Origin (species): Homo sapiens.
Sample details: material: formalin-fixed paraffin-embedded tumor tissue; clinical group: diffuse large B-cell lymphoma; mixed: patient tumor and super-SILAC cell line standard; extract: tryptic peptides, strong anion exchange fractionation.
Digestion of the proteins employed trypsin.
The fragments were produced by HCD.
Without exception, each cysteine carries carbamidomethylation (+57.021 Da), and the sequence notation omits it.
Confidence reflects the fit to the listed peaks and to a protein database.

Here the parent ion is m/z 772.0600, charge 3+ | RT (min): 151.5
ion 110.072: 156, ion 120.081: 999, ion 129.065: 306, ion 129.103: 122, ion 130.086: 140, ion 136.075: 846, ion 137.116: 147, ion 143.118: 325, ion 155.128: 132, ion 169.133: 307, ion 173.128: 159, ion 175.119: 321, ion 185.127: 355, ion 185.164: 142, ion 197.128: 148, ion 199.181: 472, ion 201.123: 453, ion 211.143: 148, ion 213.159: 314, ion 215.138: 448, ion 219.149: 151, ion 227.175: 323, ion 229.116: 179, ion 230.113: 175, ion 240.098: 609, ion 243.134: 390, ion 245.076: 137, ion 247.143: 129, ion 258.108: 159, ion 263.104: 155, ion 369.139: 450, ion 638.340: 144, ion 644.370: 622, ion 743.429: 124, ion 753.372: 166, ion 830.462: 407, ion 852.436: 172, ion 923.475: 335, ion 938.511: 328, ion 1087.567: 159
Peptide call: EQELQQTLQQEQSVLDQLR at M+1
Reliability: fairly confident
Mods: none
Formula: C96H161N29O37
Calculated mass: 2312.1608 Da
Share of listed intensity explained: 26%
Cleavages seen: 6 of 18
Protein match: Plectin (PLEC, Q15149)
Taxon: Homo sapiens
Ion assignments:
y1 175.119
a2 230.113
b2-H2O 240.098
b2 258.108
b3-H2O 369.139
y5 644.370
y6 743.429
y7 830.462
y9 1087.567